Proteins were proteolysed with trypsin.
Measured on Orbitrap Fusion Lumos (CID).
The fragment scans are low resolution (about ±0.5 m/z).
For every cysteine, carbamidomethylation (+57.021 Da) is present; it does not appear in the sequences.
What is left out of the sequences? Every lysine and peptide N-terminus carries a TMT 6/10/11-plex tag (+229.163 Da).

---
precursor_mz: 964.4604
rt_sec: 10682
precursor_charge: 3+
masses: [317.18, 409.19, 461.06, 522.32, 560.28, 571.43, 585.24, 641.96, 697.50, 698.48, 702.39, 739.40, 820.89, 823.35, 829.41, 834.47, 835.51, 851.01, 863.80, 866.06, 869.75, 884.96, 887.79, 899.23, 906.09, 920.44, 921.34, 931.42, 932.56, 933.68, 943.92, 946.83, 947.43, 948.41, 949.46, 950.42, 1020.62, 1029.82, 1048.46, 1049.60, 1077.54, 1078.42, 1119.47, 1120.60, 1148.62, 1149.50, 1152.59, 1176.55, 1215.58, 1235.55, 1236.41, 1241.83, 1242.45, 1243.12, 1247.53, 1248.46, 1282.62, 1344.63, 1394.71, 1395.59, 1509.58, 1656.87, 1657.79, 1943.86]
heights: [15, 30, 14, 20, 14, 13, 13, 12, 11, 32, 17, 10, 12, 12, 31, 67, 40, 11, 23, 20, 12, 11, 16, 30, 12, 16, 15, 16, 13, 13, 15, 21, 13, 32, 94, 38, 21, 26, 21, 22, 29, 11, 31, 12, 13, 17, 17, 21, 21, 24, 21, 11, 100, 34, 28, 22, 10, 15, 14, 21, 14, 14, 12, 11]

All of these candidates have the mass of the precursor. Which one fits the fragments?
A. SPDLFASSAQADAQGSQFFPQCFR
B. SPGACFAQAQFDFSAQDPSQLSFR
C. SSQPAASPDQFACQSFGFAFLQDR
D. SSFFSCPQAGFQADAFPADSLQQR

Pick B, SPGACFAQAQFDFSAQDPSQLSFR.

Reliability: high
Peak assignments: 317.18 b1+; 409.19 y3+; 522.32 y4+; 560.28 b9++; 702.39 b5+; 823.35 y14++; 834.47 y7+; 835.51 y7+ 13C; 920.44 b7+; 931.42 y8-H2O+; 949.46 y8+; 950.42 y8+ 13C; 1020.62 b17-H2O++; 1029.82 b17++; 1048.46 b8+; 1077.54 y9+; 1078.42 y9+ 13C; 1119.47 b9+; 1120.60 b9+ 13C; 1148.62 y10+; 1176.55 b20-H2O++; 1235.55 y11+; 1236.41 y11+ 13C; 1242.45 b21++; 1247.53 b10+; 1248.46 b10+ 13C; 1394.71 b11+; 1509.58 b12+; 1656.87 b13+; 1657.79 b13+ 13C